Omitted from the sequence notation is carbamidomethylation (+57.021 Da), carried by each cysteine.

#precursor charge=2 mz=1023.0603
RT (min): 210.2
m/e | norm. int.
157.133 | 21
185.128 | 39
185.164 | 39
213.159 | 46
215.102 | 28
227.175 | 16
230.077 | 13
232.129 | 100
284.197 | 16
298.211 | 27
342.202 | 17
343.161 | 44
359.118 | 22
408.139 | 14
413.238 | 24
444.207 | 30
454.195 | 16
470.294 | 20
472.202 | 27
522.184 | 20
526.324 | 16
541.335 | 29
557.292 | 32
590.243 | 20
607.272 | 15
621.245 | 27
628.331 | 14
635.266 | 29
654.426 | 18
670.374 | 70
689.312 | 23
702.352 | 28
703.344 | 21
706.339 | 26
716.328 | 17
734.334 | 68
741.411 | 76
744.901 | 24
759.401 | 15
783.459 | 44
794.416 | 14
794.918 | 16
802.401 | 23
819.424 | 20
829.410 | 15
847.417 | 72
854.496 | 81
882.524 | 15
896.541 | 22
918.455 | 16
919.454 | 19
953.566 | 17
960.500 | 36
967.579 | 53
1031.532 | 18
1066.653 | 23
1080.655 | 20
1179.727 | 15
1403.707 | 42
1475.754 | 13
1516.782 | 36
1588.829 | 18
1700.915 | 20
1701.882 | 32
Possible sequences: {"LGGDEYVLLAEKDILAIVN": "high"}
Theoretical neutral mass: 2044.1092 Da | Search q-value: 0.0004 | Measured neutral mass: 2044.106 Da
Peak labels: 232.129 (y(2)); 847.417 (b(8)); 734.334 (b(7)); 343.161 (b(4)); 1403.707 (b(13)); 1516.782 (b(14)); 960.500 (b(9)); 444.207 (a(5)); 635.266 (b(6)); 215.102 (y(2)-NH3); 702.352 (b(13) 2+); 298.211 (internal LLA); 472.202 (b(5)); 706.339 (a(7)); 413.238 (internal DILA); 359.118 (internal GGDE); 819.424 (a(8)); 470.294 (internal KDIL); 1700.915 (b(16)); 1031.532 (b(10)); 342.202 (internal DIL); 716.328 (b(7)-H2O); 454.195 (b(5)-H2O); 284.197 (internal AIV); 829.410 (b(8)-H2O); 607.272 (a(6)); 408.139 (internal DEY); 230.077 (internal GGD)

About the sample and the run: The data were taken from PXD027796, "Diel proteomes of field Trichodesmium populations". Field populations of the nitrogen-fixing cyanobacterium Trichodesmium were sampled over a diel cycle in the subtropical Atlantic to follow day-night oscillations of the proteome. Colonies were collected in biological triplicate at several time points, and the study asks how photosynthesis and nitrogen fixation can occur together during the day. Recorded for this sample: organism: Trichodesmium; material: colonies of mixed morphology; setting: open ocean surface, subtropical Atlantic; extract: SDS protein extract, tryptic digest. Digestion was done with trypsin. Acquisition was done on Q Exactive HF.